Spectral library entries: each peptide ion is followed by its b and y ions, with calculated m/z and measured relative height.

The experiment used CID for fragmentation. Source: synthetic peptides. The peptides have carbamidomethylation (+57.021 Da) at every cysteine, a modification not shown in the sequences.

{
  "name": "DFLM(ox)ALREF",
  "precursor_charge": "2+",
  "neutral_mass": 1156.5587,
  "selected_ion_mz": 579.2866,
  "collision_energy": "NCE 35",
  "ions": [[166.0863,3,"y1+"],[263.1026,20,"b2+"],[282.6606,2,"y4++"],[295.1288,11,"y2+"],[376.1867,17,"b3+"],[391.6969,2,"y6++"],[432.2258,10,"b7++"],[448.2390,49,"y7++"],[451.2299,100,"y3+"],[496.7471,46,"b8++"],[523.2221,43,"b4+"],[564.3140,54,"y4+"],[594.2592,16,"b5+"],[635.3511,34,"y5+"],[707.3433,69,"b6+"],[782.3865,43,"y6+"],[863.4444,70,"b7+"],[895.4706,19,"y7+"],[992.4870,55,"b8+"]]
}

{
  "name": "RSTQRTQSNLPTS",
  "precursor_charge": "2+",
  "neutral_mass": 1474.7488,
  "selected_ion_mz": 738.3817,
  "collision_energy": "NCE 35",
  "ions": [[304.1503,11,"y3+"],[417.2344,1,"y4+"],[429.7307,2,"b7++"],[473.2467,7,"b4+"],[530.2681,17,"b9++"],[586.8102,23,"b10++"],[618.3093,2,"y6+"],[629.3478,13,"b5+"],[635.3365,6,"b11++"],[685.8604,64,"b12++"],[730.3954,100,"b6+"],[858.4540,1,"b7+"],[945.4861,1,"b8+"],[1003.5167,3,"y9+"],[1059.5291,2,"b9+"],[1131.5753,3,"y10+"],[1172.6130,1,"b10+"],[1232.6229,3,"y11+"],[1319.6550,6,"y12+"]]
}

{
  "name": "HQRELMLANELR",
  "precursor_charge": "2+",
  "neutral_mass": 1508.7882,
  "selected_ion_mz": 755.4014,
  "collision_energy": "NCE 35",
  "ions": [[266.1248,18,"b2+"],[288.2030,70,"y2+"],[358.2085,2,"y6++"],[398.2001,8,"b6++"],[417.2456,10,"y3+"],[422.2259,10,"b3+"],[423.7287,5,"y7++"],[454.7422,10,"b7++"],[490.2607,10,"b8++"],[531.2885,10,"y4+"],[547.2822,15,"b9++"],[551.2685,40,"b4+"],[602.3256,25,"y5+"],[611.8035,50,"b10++"],[622.8427,20,"y10++"],[664.3525,80,"b5+"],[668.3455,25,"b11++"],[686.8719,32,"y11++"],[715.4097,25,"y6+"],[795.3930,20,"b6+"],[846.4502,22,"y7+"],[908.4771,20,"b7+"],[959.5342,35,"y8+"],[979.5142,20,"b8+"],[1088.5769,48,"y9+"],[1093.5571,22,"b9+"],[1222.5997,100,"b10+"],[1335.6838,32,"b11+"]]
}

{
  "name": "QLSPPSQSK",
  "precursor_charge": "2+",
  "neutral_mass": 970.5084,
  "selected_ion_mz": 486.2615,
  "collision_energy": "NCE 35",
  "ions": [[147.1128,2,"y1+"],[225.1214,4,"y4++"],[234.1448,5,"y2+"],[242.1499,11,"b2+"],[322.1741,100,"y6++"],[329.1819,5,"b3+"],[362.2034,5,"y3+"],[365.6901,17,"y7++"],[422.2322,4,"y8++"],[426.2347,2,"b4+"],[449.2354,8,"y4+"],[523.2875,1,"b5+"],[546.2882,13,"y5+"],[610.3195,2,"b6+"],[643.3409,33,"y6+"],[730.3730,24,"y7+"],[825.4101,2,"b8+"],[843.4570,1,"y8+"]]
}

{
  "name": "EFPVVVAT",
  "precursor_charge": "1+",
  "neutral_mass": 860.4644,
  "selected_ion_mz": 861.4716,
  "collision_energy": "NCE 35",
  "ions": [[389.2395,2,"y4+"],[473.2395,3,"b4+"],[572.3079,25,"b5+"],[585.3607,29,"y6+"],[671.3763,73,"b6+"],[742.4134,100,"b7+"]]
}

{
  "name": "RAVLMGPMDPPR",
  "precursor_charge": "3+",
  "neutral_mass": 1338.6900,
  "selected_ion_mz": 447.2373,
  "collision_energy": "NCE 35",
  "ions": [[175.1190,2,"y1+"],[185.1159,9,"y3++"],[242.6293,5,"y4++"],[272.1717,5,"y2+"],[286.1729,6,"b5++"],[308.1496,1,"y5++"],[314.6836,19,"b6++"],[327.2139,6,"b3+"],[356.6760,100,"y6++"],[363.2100,41,"b7++"],[369.2245,70,"y3+"],[385.1867,52,"y7++"],[428.7302,42,"b8++"],[440.2980,24,"b4+"],[484.2514,61,"y4+"],[486.2437,57,"b9++"],[507.2490,2,"y9++"],[534.7701,2,"b10++"],[556.7832,2,"y10++"],[571.3384,51,"b5+"],[583.2964,3,"b11++"],[592.3018,2,"y11++"],[615.2919,13,"y5+"],[628.3599,66,"b6+"],[712.3447,11,"y6+"],[769.3661,7,"y7+"],[856.4532,2,"b8+"],[971.4801,3,"b9+"]]
}

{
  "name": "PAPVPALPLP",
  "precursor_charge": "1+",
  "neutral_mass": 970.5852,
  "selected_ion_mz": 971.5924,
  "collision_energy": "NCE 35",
  "ions": [[326.2074,9,"y3+"],[365.2183,15,"b4+"],[510.3286,2,"y5+"],[533.3082,5,"b6+"],[607.3813,51,"y6+"],[646.3923,100,"b7+"],[706.4498,3,"y7+"],[743.4450,5,"b8+"],[803.5026,23,"y8+"],[856.5291,72,"b9+"],[874.5397,7,"y9+"]]
}

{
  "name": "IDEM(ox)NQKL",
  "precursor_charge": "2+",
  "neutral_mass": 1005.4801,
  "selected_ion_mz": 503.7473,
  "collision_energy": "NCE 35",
  "ions": [[229.1183,50,"b2+"],[260.1969,38,"y2+"],[358.1609,15,"b3+"],[388.2554,10,"y3+"],[389.6918,24,"y6++"],[438.2000,60,"b7++"],[447.2053,27,"y7++"],[619.2392,14,"b5+"],[649.3338,26,"y5+"],[747.2978,56,"b6+"],[778.3763,100,"y6+"],[875.3928,27,"b7+"],[893.4033,63,"y7+"]]
}